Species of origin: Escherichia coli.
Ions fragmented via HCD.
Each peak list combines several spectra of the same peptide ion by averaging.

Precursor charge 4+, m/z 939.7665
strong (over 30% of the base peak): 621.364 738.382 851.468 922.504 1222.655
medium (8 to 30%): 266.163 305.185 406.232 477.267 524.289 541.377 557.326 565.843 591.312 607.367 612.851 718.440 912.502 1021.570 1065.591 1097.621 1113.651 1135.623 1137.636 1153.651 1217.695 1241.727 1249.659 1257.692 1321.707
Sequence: KHQKPVPALNQPGGIVEKEAAIQVSN(+0.98)VAIFNATTGK (0.65); or KHQKPVPALN(+0.98)QPGGIVEKEAAIQVSNVAIFNATTGK (0.15); or KHQKPVPALNQPGGIVEKEAAIQ(+0.98)VSNVAIFNATTGK (0.10)
Assignments (first sequence): b2+ (266.163), y3+ (305.185), y4+ (406.232), y5+ (477.267), int. PALNQ (524.289), b10++ (557.326), y6+ (591.312), b11-NH3++ (612.851), b11++ (621.364), b6+ (718.440), y7+ (738.382), y8+ (851.468), b26+++ (912.502), y9+ (922.504), y10+ (1021.570), b10+ (1113.651), b22++ (1153.651), b23++ (1217.695), b11+ (1241.727), y25-NH3++ (1249.659)